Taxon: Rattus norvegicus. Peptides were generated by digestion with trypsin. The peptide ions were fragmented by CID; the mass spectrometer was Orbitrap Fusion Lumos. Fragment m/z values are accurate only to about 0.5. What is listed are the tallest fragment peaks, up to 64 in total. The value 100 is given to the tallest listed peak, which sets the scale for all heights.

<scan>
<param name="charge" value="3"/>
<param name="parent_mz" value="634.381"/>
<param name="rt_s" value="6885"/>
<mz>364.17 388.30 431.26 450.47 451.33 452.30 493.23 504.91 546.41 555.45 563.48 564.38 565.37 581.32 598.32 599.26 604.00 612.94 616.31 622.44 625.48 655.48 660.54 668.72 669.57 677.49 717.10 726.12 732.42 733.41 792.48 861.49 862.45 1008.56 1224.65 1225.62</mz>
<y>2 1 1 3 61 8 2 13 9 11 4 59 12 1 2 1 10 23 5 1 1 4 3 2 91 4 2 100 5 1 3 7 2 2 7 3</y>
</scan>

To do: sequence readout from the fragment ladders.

The precursor sits at m/z 634.381 with charge 3+, so the neutral mass is 1900.121 Da.

y ions, from the C-terminus, starting at water plus a proton (19.018):
y1 451.33: +432.31 = K(+304.21)
y2 564.38: +113.05 = L/I
y3 677.49: +113.11 = L/I
y4 792.48: +114.99 = D
Difference between MH+ and the last y ion: 1108.65 = a gap (residues unknown)

b series, N-terminal residue first, counted from a proton (1.007):
b? 732.42: +731.41 = a gap (residues unknown)
b? 861.49: +129.07 = E
b? 1008.56: +147.07 = F
b? 1224.65: +216.09 = possibly D + T, or E + S (order not shown)
Last b ion to MH+ minus water: 658.47 = a gap (residues unknown)

From b 1008.56, y 792.48 and the neutral mass: 101.10 = T

Putting the steps together: <731.41>EFTDLLK(+304.21). This is not a full sequence. L is written for L/I.

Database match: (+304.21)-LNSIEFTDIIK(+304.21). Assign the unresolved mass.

(+304.21)-LNSI accounts for the 731.41 gap (calc. 731.450).
Whole peptide: calculated 1900.117 Da, measured 1900.121.

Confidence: 0.99
Peak annotations: 451.33 is y1 | 452.30 is y1 isotope | 504.91 is b6++ | 546.41 is y2-H2O or b7-H2O++ | 555.45 is b7++ | 564.38 is y2 | 565.37 is y2 isotope | 604.00 is b8-H2O++ | 612.94 is b8++ | 669.57 is b9++ | 677.49 is y3 | 717.10 is b10-H2O++ | 726.12 is b10++ | 732.42 is b4 | 733.41 is b4 isotope | 792.48 is y4 | 861.49 is b5 | 862.45 is b5 isotope | 1008.56 is b6 | 1224.65 is b8 | 1225.62 is b8 isotope